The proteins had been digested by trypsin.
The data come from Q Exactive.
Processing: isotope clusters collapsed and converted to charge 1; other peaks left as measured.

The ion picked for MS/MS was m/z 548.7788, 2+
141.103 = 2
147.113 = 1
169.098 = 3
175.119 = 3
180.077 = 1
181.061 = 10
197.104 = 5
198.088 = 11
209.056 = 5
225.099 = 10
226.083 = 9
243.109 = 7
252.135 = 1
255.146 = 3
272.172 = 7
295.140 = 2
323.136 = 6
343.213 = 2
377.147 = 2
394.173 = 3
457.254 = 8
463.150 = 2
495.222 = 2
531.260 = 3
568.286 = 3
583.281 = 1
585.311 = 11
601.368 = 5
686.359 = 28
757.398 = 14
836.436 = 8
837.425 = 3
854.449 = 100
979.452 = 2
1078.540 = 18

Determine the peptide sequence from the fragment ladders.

Taking the precursor at m/z 548.7788 with its charge of 2+, we get a neutral mass of 1095.543 Da.

y series from the C-terminal end, starting value H2O + H+ (19.018):
y1 175.119: +156.101 = R
y2 272.172: +97.053 = P
y3 343.213: +71.041 = A
y4 457.254: +114.041 = N
y5 585.311: +128.057 = Q
y6 686.359: +101.048 = T
y7 757.398: +71.039 = A
y8 854.449: +97.051 = P
What remains between the final y ion and the whole peptide (MH+)? 242.10 = a gap consistent with N + Q

Sequence with mass gaps: (242.10 Da)PATQNAPR.

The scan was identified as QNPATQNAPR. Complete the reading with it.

The gap of 242.10 is QN, calculated 242.102.
Whole peptide: calculated 1095.542 Da, measured 1095.543.

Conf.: secure, 99%
Interpreted peaks: 854.449 [y_8] | 686.359 [y_6] | 757.398 [y_7] | 585.311 [y_5] | 225.099 [b_2-H2O] | 226.083 [b_2-NH3] | 836.436 [y_8-H2O] | 457.254 [y_4] | 272.172 [y_2] | 243.109 [b_2] | 323.136 [b_3-NH3] | 255.146 [y_2-NH3] | 394.173 [b_4-NH3] | 169.098 [int PA] | 837.425 [y_8-NH3] | 568.286 [y_5-NH3] | 175.119 [y_1] | 141.103 [int PA-CO] | 495.222 [b_5-NH3] | 343.213 [y_3] | 583.281 [int PATQNA]